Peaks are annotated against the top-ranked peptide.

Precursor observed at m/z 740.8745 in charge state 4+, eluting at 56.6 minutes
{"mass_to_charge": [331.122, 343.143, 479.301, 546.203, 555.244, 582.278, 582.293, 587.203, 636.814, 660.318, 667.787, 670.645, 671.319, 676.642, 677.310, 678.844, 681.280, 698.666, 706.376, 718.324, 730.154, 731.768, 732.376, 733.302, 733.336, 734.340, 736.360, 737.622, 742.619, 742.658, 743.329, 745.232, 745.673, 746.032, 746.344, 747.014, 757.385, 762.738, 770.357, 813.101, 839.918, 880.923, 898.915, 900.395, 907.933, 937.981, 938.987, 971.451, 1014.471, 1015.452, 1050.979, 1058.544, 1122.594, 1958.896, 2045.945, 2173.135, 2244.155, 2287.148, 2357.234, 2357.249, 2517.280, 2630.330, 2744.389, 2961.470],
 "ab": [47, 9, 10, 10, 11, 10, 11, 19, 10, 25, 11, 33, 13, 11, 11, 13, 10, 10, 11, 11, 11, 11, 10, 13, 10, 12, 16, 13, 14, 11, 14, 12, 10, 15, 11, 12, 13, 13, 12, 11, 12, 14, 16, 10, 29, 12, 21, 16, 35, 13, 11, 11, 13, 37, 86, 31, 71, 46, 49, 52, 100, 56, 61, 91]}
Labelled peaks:
- y4, 479.30
- y16++, 937.98
- y18++, 1058.54
- y19, 2173.14
- y20, 2244.16
- y20++, 1122.59
- y21, 2357.23
- y22, 2517.28
- y23, 2630.33
- y24, 2744.39
- b3, 331.12
- b5-NH3, 587.20
- b7-H2O, 770.36
- parent-H2O++++, 736.36
Best hit: TDNLC[+57.0215]IAGQILTGNKRPNEC[+57.0215]PEFGKK - high, 90%
Chemical formula: C125H206N38O41S2
Monoisotopic mass: 2959.4644 Da
Share of listed intensity explained: 36%
Organism: Flavobacterium johnsoniae
Neutral mass: 2959.469 Da
Residues whose order the peaks leave open: T1-D2, Q9-I10, L11-E22, F23-K26

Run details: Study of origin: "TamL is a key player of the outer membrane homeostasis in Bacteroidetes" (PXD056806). The sample material stems from Flavobacterium johnsoniae. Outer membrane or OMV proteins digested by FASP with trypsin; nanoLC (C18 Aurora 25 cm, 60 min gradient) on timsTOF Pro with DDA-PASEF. The peptides result from digestion with trypsin. Source instrument: timsTOF Pro.